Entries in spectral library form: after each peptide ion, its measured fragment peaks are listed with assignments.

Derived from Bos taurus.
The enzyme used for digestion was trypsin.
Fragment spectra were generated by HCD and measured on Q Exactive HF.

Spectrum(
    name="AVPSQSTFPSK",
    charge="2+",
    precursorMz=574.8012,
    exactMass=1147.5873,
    data=[(141.417, 9), (143.118, 21, "a2"), (147.113, 30, "y1"), (157.097, 10), (171.112, 10, "b2"), (175.119, 35), (185.092, 25), (186.087, 15), (187.145, 14), (199.181, 31), (201.123, 15), (204.135, 10), (213.033, 17), (229.118, 12), (234.145, 10, "y2"), (235.142, 9), (249.159, 46), (258.144, 16), (277.156, 14), (291.165, 9), (303.986, 41), (306.112, 10), (324.120, 9), (331.198, 21, "y3"), (402.236, 12), (407.721, 8), (446.691, 9), (474.768, 10), (476.253, 13), (489.748, 100, "y9^2"), (516.308, 9), (518.806, 9), (521.284, 10), (556.323, 15), (557.318, 16), (558.292, 11), (577.294, 15), (603.300, 9), (630.289, 12), (643.338, 13), (647.797, 9), (661.352, 76), (662.337, 15), (666.331, 12), (678.336, 37), (690.959, 12), (700.434, 19), (708.296, 10), (740.830, 14), (749.343, 11), (775.872, 9), (791.360, 24), (794.410, 15, "y7"), (805.402, 9), (813.435, 25), (824.416, 27), (837.502, 10), (881.435, 23, "y8"), (906.403, 16), (912.444, 28), (913.435, 13), (917.458, 15), (978.491, 38, "y9"), (1145.541, 27)]
)
How sure: almost certain, 99%